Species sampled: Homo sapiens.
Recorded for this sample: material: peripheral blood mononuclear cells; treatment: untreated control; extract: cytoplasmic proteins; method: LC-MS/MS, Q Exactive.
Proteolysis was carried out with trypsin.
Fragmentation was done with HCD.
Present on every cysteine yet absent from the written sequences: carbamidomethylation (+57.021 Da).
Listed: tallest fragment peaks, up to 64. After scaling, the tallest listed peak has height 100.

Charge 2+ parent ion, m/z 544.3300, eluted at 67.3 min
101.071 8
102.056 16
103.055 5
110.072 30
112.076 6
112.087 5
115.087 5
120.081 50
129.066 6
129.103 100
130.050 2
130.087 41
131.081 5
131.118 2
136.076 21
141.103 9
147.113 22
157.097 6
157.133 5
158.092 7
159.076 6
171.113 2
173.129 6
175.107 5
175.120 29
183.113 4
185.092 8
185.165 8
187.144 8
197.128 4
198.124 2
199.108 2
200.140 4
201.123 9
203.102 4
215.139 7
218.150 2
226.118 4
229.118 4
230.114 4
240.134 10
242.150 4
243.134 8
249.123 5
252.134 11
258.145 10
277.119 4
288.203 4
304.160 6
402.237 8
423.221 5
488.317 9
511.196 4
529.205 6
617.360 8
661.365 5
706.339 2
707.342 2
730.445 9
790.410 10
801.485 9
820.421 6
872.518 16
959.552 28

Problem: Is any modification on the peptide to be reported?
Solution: The answer is no.

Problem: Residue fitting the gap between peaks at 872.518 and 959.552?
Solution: The peaks are 87.034 apart, matching serine (S) with residue mass 87.032.

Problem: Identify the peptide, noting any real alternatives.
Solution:
* KSAALEISLR, confident, 99%

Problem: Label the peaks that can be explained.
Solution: Imm-E 102.056, Imm-R-NH3 112.087, y1-NH3 158.092, y1 175.120, b2-H2O 198.124, b2-NH3 199.108, y2 288.203, y4 488.317, y5 617.360, y6 730.445, y7 801.485, y8 872.518, y9 959.552